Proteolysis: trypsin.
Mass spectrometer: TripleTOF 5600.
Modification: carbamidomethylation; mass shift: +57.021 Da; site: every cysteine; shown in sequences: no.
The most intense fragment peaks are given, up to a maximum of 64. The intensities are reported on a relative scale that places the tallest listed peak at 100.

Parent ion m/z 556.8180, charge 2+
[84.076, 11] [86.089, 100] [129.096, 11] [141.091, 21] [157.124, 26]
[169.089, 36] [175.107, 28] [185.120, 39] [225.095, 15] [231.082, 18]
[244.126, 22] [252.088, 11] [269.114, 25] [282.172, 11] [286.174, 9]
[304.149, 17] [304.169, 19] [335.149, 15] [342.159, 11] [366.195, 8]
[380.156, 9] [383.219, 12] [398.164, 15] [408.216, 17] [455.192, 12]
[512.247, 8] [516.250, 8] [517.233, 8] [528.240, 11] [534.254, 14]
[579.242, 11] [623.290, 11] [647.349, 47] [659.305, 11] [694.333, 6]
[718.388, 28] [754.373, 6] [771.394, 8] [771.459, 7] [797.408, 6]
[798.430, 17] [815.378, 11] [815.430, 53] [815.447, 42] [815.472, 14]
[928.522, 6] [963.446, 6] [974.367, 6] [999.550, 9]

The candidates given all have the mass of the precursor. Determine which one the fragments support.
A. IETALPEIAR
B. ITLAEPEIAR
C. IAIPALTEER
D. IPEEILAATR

The answer is C.

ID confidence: 0.99
Peak annotations: 304.17 (y(2)); 408.22 (y(7)++); 516.25 (y(4)-H2O); 517.23 (y(4)-NH3); 534.25 (y(4)); 647.35 (y(5)); 718.39 (y(6)); 797.41 (y(7)-H2O); 815.43 (y(7)); 928.52 (y(8)); 999.55 (y(9))